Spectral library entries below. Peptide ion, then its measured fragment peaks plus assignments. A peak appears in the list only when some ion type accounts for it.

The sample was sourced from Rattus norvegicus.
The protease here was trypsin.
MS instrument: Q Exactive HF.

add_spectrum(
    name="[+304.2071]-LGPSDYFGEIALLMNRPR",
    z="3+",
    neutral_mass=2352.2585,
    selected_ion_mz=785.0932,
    peaks={112.087: (193, "R-NH3 immonium"), 120.081: (2254, "F immonium"), 136.075: (2231, "Y immonium"), 175.119: (386, "y(1)"), 187.071: (186, "internal GE"), 205.097: (190, "internal FG"), 272.172: (1003, "y(2)"), 300.119: (216, "internal PSD"), 305.214: (452, "whole tag"), 334.139: (275, "internal FGE"), 357.140: (354, "internal GPSD"), 390.303: (380, "a(1)"), 418.298: (1232, "b(1)"), 428.272: (132, "y(3)"), 475.319: (827, "b(2)"), 525.288: (324, "y(4)-NH3"), 641.394: (157, "b(4)-H2O"), 656.329: (777, "y(5)-NH3"), 659.404: (279, "b(4)"), 673.355: (724, "y(5)"), 756.420: (265, "b(5)-H2O"), 769.413: (1150, "y(6)-NH3"), 774.431: (3614, "b(5)"), 882.497: (1000, "y(7)-NH3"), 899.523: (950, "y(7)"), 909.497: (160, "a(6)"), 937.493: (2560, "b(6)"), 953.534: (1739, "y(8)-NH3"), 970.561: (1536, "y(8)"), 1056.571: (155, "a(7)"), 1066.620: (734, "y(9)-NH3"), 1081.557: (277, "b(17)-NH3++"), 1083.643: (1352, "y(9)"), 1084.561: (821, "b(7)"), 1113.587: (227, "a(8)"), 1141.584: (981, "b(8)"), 1195.663: (282, "y(10)-NH3"), 1212.687: (328, "y(10)"), 1242.630: (172, "a(9)"), 1252.684: (1246, "y(11)-NH3"), 1269.710: (982, "y(11)"), 1270.620: (1506, "b(9)"), 1383.709: (240, "b(10)"), 1399.751: (646, "y(12)-NH3"), 1416.776: (817, "y(12)"), 1454.748: (261, "b(11)"), 1562.817: (542, "y(13)-NH3"), 1579.839: (5141, "y(13)"), 1677.843: (272, "y(14)-NH3"), 1694.865: (317, "y(14)"), 1878.950: (1106, "y(16)"), 1917.951: (339, "y(17)-H2O"), 1935.972: (3321, "y(17)"), 2353.262: (10000, "precursor")}
)
How sure: firm, 99%

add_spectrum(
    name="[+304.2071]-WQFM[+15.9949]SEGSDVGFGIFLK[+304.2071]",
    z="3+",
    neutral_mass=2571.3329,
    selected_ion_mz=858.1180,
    peaks={120.081: (4233, "F immonium"), 159.092: (211, "W immonium"), 177.102: (434, "internal GF-CO"), 199.071: (262, "internal SE-H2O"), 205.097: (475, "internal GF"), 217.082: (601, "internal SE"), 242.077: (302, "internal GSD-H2O"), 256.093: (233, "internal SEG-H2O"), 260.087: (254, "internal GSD"), 262.118: (693, "internal GFG"), 274.103: (556, "internal SEG"), 305.214: (761, "whole tag"), 318.181: (470, "internal FGI"), 359.156: (229, "internal GSDV"), 375.202: (244, "internal GFGI"), 389.130: (340, "internal EGSD"), 451.320: (8003, "y(1)"), 463.299: (367, "a(1)"), 491.293: (2045, "b(1)"), 564.404: (5820, "y(2)"), 591.356: (276, "a(2)"), 619.352: (4519, "b(2)"), 711.472: (10000, "y(3)"), 738.426: (832, "a(3)"), 766.421: (5811, "b(3)"), 824.556: (1310, "y(4)"), 849.458: (1274, "b(4)-CH4SO"), 881.577: (3787, "y(5)"), 896.428: (230, "b(4)-NH3"), 913.455: (7515, "b(4)"), 936.489: (366, "b(5)-CH4SO"), 972.493: (324, "a(5)"), 982.476: (1008, "b(5)-H2O"), 1000.488: (2312, "b(5)"), 1028.646: (712, "y(6)"), 1065.531: (854, "b(6)-CH4SO"), 1085.668: (2096, "y(7)"), 1101.539: (242, "a(6)"), 1111.520: (1556, "b(6)-H2O"), 1122.555: (484, "b(7)-CH4SO"), 1129.531: (2467, "b(6)"), 1168.540: (760, "b(7)-H2O"), 1184.736: (254, "y(8)"), 1186.552: (1580, "b(7)"), 1255.572: (382, "b(8)-H2O"), 1273.582: (967, "b(8)"), 1324.612: (1616, "b(9)-CH4SO"), 1370.599: (1442, "b(9)-H2O"), 1388.611: (3066, "b(9)"), 1423.675: (541, "b(10)-CH4SO"), 1469.667: (214, "b(10)-H2O"), 1480.703: (671, "b(11)-CH4SO"), 1487.678: (964, "b(10)"), 1544.701: (1501, "b(11)"), 1684.792: (346, "b(13)-CH4SO"), 1730.777: (305, "b(13)-H2O"), 1748.792: (743, "b(13)")}
)
How sure: firm, 99%

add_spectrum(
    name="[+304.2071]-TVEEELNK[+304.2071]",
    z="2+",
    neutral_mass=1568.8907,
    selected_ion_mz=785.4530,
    peaks={305.214: (6708, "whole tag"), 378.267: (1355, "a(1)"), 406.262: (8698, "b(1)"), 451.320: (8656, "y(1)"), 477.336: (1129, "a(2)"), 487.320: (1074, "b(2)-H2O"), 505.330: (5028, "b(2)"), 565.363: (8679, "y(2)"), 606.378: (1090, "a(3)"), 634.373: (7519, "b(3)"), 678.447: (7061, "y(3)"), 735.420: (1751, "a(4)"), 763.415: (8132, "b(4)"), 789.476: (860, "y(4)-H2O"), 807.489: (5750, "y(4)"), 864.464: (1328, "a(5)"), 892.457: (7802, "b(5)"), 936.533: (2165, "y(5)"), 1005.543: (10000, "b(6)"), 1047.567: (1149, "y(6)-H2O"), 1065.575: (6057, "y(6)"), 1091.592: (1157, "a(7)"), 1102.568: (1059, "b(7)-NH3"), 1119.584: (7887, "b(7)")}
)
How sure: firm, 99%

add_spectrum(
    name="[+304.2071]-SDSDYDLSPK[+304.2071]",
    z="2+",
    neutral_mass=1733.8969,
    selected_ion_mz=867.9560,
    peaks={136.076: (110, "Y immonium"), 305.214: (823, "whole tag"), 392.247: (716, "b(1)"), 451.320: (903, "y(1)"), 479.280: (106, "a(2)"), 507.273: (1458, "b(2)"), 548.373: (7231, "y(2)"), 594.305: (278, "b(3)"), 617.394: (170, "y(3)-H2O"), 635.405: (2137, "y(3)"), 709.332: (2666, "b(4)"), 730.477: (101, "y(4)-H2O"), 748.489: (1802, "y(4)"), 844.397: (235, "a(5)"), 863.515: (587, "y(5)"), 872.396: (762, "b(5)"), 969.411: (108, "b(6)-H2O"), 970.417: (109, "b(6)-H2O 13C"), 987.422: (5444, "b(6)"), 1026.579: (941, "y(6)"), 1072.512: (476, "a(7)"), 1082.498: (168, "b(7)-H2O"), 1100.507: (2456, "b(7)"), 1141.613: (132, "y(7)"), 1159.543: (790, "a(8)"), 1169.528: (1320, "b(8)-H2O"), 1187.539: (3452, "b(8)"), 1228.638: (640, "y(8)"), 1343.671: (178, "y(9)"), 1734.903: (10000, "precursor")}
)
How sure: firm, 99%

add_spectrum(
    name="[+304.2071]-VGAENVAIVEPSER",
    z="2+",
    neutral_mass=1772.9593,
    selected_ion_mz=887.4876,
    peaks={175.119: (637, "y(1)"), 305.214: (397, "whole tag"), 376.288: (345, "a(1)"), 404.283: (806, "b(1)"), 461.304: (170, "b(2)"), 471.220: (360, "y(4)-NH3"), 488.246: (1603, "y(4)"), 532.341: (198, "b(3)"), 617.289: (221, "y(5)"), 661.384: (255, "b(4)"), 716.359: (323, "y(6)"), 775.426: (568, "b(5)"), 829.441: (241, "y(7)"), 874.495: (486, "b(6)"), 878.482: (230, "precursor-H2O++"), 900.478: (515, "y(8)"), 945.532: (916, "b(7)"), 999.548: (238, "y(9)"), 1058.617: (494, "b(8)"), 1113.590: (539, "y(10)"), 1157.685: (272, "b(9)"), 1242.634: (273, "y(11)"), 1286.728: (418, "b(10)"), 1313.671: (233, "y(12)"), 1370.692: (1572, "y(13)"), 1773.968: (10000, "precursor")}
)
How sure: firm, 99%

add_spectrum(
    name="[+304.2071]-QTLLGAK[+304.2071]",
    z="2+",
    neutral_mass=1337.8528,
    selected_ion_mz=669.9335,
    peaks={215.139: (174, "internal TL"), 305.214: (1893, "whole tag"), 405.278: (1009, "a(1)"), 433.273: (3725, "b(1)"), 451.320: (3200, "y(1)"), 506.325: (592, "a(2)"), 516.310: (456, "b(2)-H2O"), 522.356: (1335, "y(2)"), 534.320: (3830, "b(2)"), 579.378: (5193, "y(3)"), 619.410: (1360, "a(3)"), 629.394: (803, "b(3)-H2O"), 647.404: (5081, "b(3)"), 692.462: (3556, "y(4)"), 732.494: (644, "a(4)"), 760.488: (4817, "b(4)"), 805.546: (1417, "y(5)"), 817.510: (2503, "b(5)"), 860.553: (406, "a(6)"), 888.545: (1749, "b(6)"), 906.597: (2005, "y(6)"), 1338.859: (10000, "precursor")}
)
How sure: firm, 99%